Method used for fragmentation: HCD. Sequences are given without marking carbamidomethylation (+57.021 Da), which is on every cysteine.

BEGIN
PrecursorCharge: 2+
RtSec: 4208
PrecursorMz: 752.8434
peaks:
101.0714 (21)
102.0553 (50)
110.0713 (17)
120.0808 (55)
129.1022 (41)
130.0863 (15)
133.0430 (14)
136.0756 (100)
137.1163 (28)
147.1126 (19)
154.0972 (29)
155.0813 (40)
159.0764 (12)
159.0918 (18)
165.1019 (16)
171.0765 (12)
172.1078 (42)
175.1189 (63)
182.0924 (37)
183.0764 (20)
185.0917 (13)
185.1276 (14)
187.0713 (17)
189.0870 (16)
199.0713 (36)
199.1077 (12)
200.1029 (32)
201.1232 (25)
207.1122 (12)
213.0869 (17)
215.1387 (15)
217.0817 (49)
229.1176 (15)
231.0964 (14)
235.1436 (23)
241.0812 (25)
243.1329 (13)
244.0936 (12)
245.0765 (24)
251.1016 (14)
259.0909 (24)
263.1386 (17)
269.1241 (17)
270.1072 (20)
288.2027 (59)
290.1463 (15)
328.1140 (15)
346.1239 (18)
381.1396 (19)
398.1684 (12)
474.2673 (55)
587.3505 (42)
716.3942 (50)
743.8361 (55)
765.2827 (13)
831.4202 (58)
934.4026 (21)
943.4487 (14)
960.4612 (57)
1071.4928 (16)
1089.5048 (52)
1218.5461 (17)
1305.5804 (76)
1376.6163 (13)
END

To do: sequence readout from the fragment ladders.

The neutral mass of the precursor (m/z 752.8434, 2+) is 1503.672 Da.

y series (read from the C-terminus; start 19.018, water plus a proton):
y1 175.1189: +156.1011 = R
y2 288.2027: +113.0838 = L/I
y(n) 474.2673: +186.0646 = a gap that may be W, or A + D, or E + G (this step gives no order)
y(n) 587.3505: +113.0832 = L/I
y(n) 716.3942: +129.0437 = E
y(n) 831.4202: +115.0260 = D
y(n) 960.4612: +129.0410 = E
y(n) 1089.5048: +129.0436 = E
y(n) 1218.5461: +129.0413 = E
y(n) 1305.5804: +87.0343 = S
y(n) 1376.6163: +71.0359 = A
Interval from the last y ion to the full peptide (MH+): 128.06 = Q

These singly charged ions give only part of the sequence: QASEEEDEL[186.0646]LR. Read L as L or I.

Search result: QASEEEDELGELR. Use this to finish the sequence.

GE weighs 186.064, for the gap of 186.0646.
Whole peptide: calculated 1503.669 Da, measured 1503.672.

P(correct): 0.99
Matched peaks: 101.0714 -> a1 | 102.0553 -> immonium E | 159.0764 -> internal-AS | 172.1078 -> a2 | 175.1189 -> y1 | 182.0924 -> b2-H2O | 183.0764 -> b2-NH3 | 187.0713 -> internal-GE | 189.0870 -> internal-SE-CO | 199.0713 -> internal-SE-H2O | 200.1029 -> b2 | 215.1387 -> internal-EL-CO | 217.0817 -> internal-SE | 231.0964 -> internal-EE-CO | 241.0812 -> internal-EE-H2O | 243.1329 -> internal-EL | 245.0765 -> internal-ED | 259.0909 -> internal-EE | 269.1241 -> b3-H2O | 270.1072 -> b3-NH3 | 288.2027 -> y2 | 328.1140 -> internal-SEE-H2O | 346.1239 -> internal-SEE | 398.1684 -> b4-H2O | 474.2673 -> y4 | 587.3505 -> y5 | 716.3942 -> y6 | 743.8361 -> precursor-H2O++ | 831.4202 -> y7 | 960.4612 -> y8 | 1071.4928 -> y9-H2O | 1089.5048 -> y9 | 1218.5461 -> y10 | 1305.5804 -> y11 | 1376.6163 -> y12